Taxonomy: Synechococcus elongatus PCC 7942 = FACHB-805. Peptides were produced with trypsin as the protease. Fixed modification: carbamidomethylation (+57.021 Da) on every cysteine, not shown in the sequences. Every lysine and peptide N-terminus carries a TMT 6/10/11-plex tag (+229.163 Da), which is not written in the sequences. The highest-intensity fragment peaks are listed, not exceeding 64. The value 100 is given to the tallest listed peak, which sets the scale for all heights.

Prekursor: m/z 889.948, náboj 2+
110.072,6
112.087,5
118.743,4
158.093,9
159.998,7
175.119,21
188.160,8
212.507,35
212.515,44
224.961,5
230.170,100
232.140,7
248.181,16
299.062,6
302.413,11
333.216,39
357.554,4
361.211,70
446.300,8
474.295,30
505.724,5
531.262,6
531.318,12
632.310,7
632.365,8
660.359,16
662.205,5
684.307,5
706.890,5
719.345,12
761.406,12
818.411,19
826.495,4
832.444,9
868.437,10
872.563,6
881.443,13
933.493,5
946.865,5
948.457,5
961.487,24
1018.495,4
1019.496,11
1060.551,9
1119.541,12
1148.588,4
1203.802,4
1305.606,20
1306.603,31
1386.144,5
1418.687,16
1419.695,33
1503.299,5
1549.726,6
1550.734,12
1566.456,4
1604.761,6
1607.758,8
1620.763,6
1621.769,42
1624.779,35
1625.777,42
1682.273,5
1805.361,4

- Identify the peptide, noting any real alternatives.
  1. MLGETAEVSTGGGQGR (prob. 0.99)

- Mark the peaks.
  [(112.087, "imm R-NH3"), (158.093, "y1-NH3"), (175.119, "y1"), (230.170, "whole tag"), (232.140, "y2"), (333.216, "a1"), (361.211, "b1"), (446.300, "a2"), (474.295, "b2"), (531.262, "y6"), (531.318, "b3"), (632.310, "y7"), (632.365, "a4"), (660.359, "b4"), (719.345, "y8"), (761.406, "b5"), (818.411, "y9"), (832.444, "b6"), (881.443, "precursor-NH3^2"), (933.493, "a7"), (961.487, "b7"), (1018.495, "y11"), (1060.551, "b8"), (1119.541, "y12"), (1305.606, "y14"), (1306.603, "y14 13C"), (1418.687, "y15"), (1419.695, "b13")]

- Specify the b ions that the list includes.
  b1, b2, b3, b4, b5, b6, b7, b8 and b13.